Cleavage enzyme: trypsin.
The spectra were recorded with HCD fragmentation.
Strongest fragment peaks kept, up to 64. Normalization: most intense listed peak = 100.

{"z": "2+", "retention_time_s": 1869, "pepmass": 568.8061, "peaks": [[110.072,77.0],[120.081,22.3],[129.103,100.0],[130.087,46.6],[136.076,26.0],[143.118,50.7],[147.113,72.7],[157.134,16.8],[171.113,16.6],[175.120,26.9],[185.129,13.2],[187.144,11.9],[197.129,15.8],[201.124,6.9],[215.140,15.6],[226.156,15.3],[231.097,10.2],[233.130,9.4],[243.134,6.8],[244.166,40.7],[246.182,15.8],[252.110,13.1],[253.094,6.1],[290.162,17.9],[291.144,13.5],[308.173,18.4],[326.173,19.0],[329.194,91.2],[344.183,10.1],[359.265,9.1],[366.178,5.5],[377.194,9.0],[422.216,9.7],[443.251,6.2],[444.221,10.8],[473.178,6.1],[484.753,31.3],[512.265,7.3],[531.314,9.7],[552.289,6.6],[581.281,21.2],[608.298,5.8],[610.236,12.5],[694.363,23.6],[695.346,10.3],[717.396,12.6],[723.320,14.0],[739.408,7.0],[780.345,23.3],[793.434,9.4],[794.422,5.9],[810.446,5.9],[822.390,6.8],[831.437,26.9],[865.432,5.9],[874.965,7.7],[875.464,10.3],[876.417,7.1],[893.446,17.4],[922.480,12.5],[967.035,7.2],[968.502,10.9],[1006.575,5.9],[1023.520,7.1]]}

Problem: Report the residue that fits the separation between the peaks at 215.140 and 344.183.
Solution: A gap of 129.043 fits glutamate (E), residue mass 129.043.

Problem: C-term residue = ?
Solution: Arginine (R)

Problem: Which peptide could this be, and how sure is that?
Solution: ITEVIHDPGR (high)

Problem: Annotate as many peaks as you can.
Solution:
175.120	y1
329.194	y3
444.221	y4
581.281	y5
291.144	y5 2+
694.363	y6
793.434	y7
922.480	y8
1023.520	y9
512.265	y9 2+
215.140	b2
344.183	b3
443.251	b4
197.129	b2-H2O
326.173	b3-H2O
187.144	a2
366.178	IHD internal
110.072	immonium H

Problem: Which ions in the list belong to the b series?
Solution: b2, b3 and b4.

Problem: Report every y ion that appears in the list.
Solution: y1, y3, y4, y5, y6, y7, y8 and y9.

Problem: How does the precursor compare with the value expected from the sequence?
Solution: Error in ppm: -0.8 (calculated m/z 568.8066).